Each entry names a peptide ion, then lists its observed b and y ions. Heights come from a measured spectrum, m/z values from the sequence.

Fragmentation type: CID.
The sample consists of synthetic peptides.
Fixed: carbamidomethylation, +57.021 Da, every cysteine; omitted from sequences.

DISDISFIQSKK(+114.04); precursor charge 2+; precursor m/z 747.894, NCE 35
[229.118,5] <b2>
[261.156,15] <y1>
[316.150,7] <b3>
[389.251,10] <y2>
[431.177,28] <b4>
[476.283,38] <y3>
[532.809,7] <y8++>
[544.261,17] <b5>
[590.322,5] <y9++>
[604.341,38] <y4>
[631.293,11] <b6>
[633.838,38] <y10++>
[717.425,43] <y5>
[778.362,13] <b7>
[864.494,39] <y6>
[891.446,20] <b8>
[951.526,100] <y7>
[1019.504,6] <b9>
[1064.610,14] <y8>
[1106.536,6] <b10>
[1179.637,6] <y9>
[1234.631,5] <b11>
[1266.669,8] <y10>

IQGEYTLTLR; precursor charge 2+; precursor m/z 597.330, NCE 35
[242.150,20] <b2>
[288.203,3] <y2>
[299.171,2] <b3>
[383.727,1] <y6++>
[389.251,8] <y3>
[428.214,6] <b4>
[502.335,7] <y4>
[540.788,14] <y9++>
[603.382,6] <y5>
[692.325,1] <b6>
[766.446,22] <y6>
[805.409,2] <b7>
[895.488,5] <y7>
[952.510,100] <y8>
[1080.568,1] <y9>

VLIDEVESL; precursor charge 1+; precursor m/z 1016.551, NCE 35
[326.244,3] <b3>
[348.177,1] <y3>
[441.271,9] <b4>
[447.245,1] <y4>
[570.313,36] <b5>
[576.288,4] <y5>
[669.382,73] <b6>
[691.314,8] <y6>
[798.424,100] <b7>
[804.399,11] <y7>
[885.456,77] <b8>

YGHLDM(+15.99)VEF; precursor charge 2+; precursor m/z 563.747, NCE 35
[166.086,9] <y1>
[295.129,6] <y2>
[358.151,2] <b3>
[367.152,1] <b6++>
[394.197,3] <y3>
[416.687,9] <b7++>
[471.235,6] <b4>
[481.208,100] <b8++>
[482.216,1] <y8++>
[541.233,6] <y4>
[586.262,4] <b5>
[656.260,3] <y5>
[733.297,9] <b6>
[769.344,1] <y6>
[832.366,36] <b7>
[961.408,49] <b8>

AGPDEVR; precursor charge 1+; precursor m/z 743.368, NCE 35
[274.187,79] <y2>
[341.146,8] <b4>
[403.230,100] <y3>
[470.188,12] <b5>
[518.257,4] <y4>
[569.257,11] <b6>
[615.310,13] <y5>
[672.331,6] <y6>

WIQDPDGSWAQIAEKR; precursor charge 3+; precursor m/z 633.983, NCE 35
[300.171,7] <b2>
[303.214,3] <y2>
[408.240,1] <y7++>
[428.229,3] <b3>
[432.257,2] <y3>
[501.280,1] <y8++>
[503.294,3] <y4>
[543.256,4] <b4>
[544.796,8] <y9++>
[573.307,6] <y10++>
[616.378,21] <y5>
[679.347,31] <y12++>
[736.860,19] <y13++>
[744.436,2] <y6>
[755.336,2] <b6>
[800.889,100] <y14++>
[815.473,1] <y7>
[857.431,11] <y15++>
[863.415,4] <b15++>

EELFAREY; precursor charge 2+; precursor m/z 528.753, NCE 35
[182.081,10] <y1>
[259.092,8] <b2>
[311.124,5] <y2>
[343.169,4] <y5++>
[372.177,6] <b3>
[373.695,2] <b6++>
[399.711,20] <y6++>
[438.217,1] <b7++>
[464.232,4] <y7++>
[467.225,69] <y3>
[519.245,33] <b4>
[538.262,100] <y4>
[590.282,3] <b5>
[685.330,39] <y5>
[746.383,6] <b6>
[798.414,19] <y6>
[875.426,7] <b7>

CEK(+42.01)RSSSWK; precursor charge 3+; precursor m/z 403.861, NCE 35
[147.113,5] <y1>
[254.132,1] <y4++>
[290.081,9] <b2>
[308.647,6] <b4++>
[333.192,5] <y2>
[352.163,3] <b5++>
[375.698,34] <y6++>
[395.679,3] <b6++>
[420.224,11] <y3>
[439.195,1] <b7++>
[460.186,3] <b3>
[460.751,100] <y7++>
[507.256,8] <y4>
[525.272,22] <y8++>
[532.235,12] <b8++>
[594.288,7] <y5>
[790.351,1] <b6>
[877.383,4] <b7>

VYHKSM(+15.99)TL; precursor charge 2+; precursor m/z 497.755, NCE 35
[233.150,3] <y2>
[263.139,12] <b2>
[308.166,2] <b5++>
[366.689,100] <y6++>
[381.684,6] <b6++>
[400.198,24] <b3>
[432.208,14] <b7++>
[448.221,33] <y7++>
[467.217,32] <y4>
[528.293,3] <b4>
[595.312,26] <y5>
[732.371,56] <y6>
[762.360,6] <b6>
[895.434,1] <y7>

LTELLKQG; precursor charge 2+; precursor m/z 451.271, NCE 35
[204.098,25] <y2>
[215.139,44] <b2>
[332.193,49] <y3>
[344.182,22] <b3>
[349.726,1] <b6++>
[394.729,8] <y7++>
[413.755,44] <b7++>
[445.277,15] <y4>
[457.266,12] <b4>
[558.361,35] <y5>
[570.350,41] <b5>
[687.404,100] <y6>
[698.445,29] <b6>
[788.451,12] <y7>
[826.503,1] <b7>

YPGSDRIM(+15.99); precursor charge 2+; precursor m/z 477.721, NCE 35
[166.053,1] <y1>
[261.123,8] <b2>
[279.137,1] <y2>
[318.145,2] <b3>
[395.198,2] <b7++>
[396.189,100] <y7++>
[405.177,2] <b4>
[435.238,3] <y3>
[550.265,4] <y4>
[637.297,4] <y5>
[676.305,2] <b6>
[694.319,34] <y6>
[789.389,2] <b7>
[791.372,6] <y7>

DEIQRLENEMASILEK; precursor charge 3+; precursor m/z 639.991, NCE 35
[245.077,25] <b2>
[276.155,4] <y2>
[321.664,2] <b5++>
[330.700,2] <y6++>
[358.161,11] <b3>
[378.206,3] <b6++>
[389.239,11] <y3>
[396.220,9] <y7++>
[442.727,13] <b7++>
[460.742,2] <y8++>
[486.219,6] <b4>
[499.749,9] <b8++>
[502.324,12] <y4>
[517.763,19] <y9++>
[564.270,78] <b9++>
[582.284,6] <y10++>
[589.356,45] <y5>
[629.790,32] <b10++>
[660.393,91] <y6>
[665.309,21] <b11++>
[708.825,11] <b12++>
[716.877,26] <y12++>
[755.405,11] <b6>
[765.367,3] <b13++>
[780.906,80] <y13++>
[791.433,53] <y7>
[821.909,9] <b14++>
[837.448,100] <y14++>
[884.447,22] <b7>
[886.430,18] <b15++>
[901.969,1] <y15++>
[920.476,11] <y8>
[998.490,3] <b8>
[1034.519,17] <y9>
[1127.533,9] <b9>
[1163.561,2] <y10>

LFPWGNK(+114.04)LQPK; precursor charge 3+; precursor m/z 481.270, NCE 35
[261.160,10] <b2>
[591.325,100] <y9++>
[664.859,2] <y10++>

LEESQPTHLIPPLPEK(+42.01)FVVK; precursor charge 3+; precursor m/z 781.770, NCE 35
[444.763,2] <y7++>
[518.259,3] <b9++>
[574.801,8] <b10++>
[598.358,100] <y10++>
[623.327,4] <b11++>
[671.854,1] <b12++>
[728.396,7] <b13++>
[879.022,2] <y15++>
[888.519,6] <y7>
[1035.510,2] <b9>
[1051.088,2] <y18++>
[1098.656,4] <y9>
[1099.099,3] <b19++>
[1148.595,57] <b10>
[1195.708,18] <y10>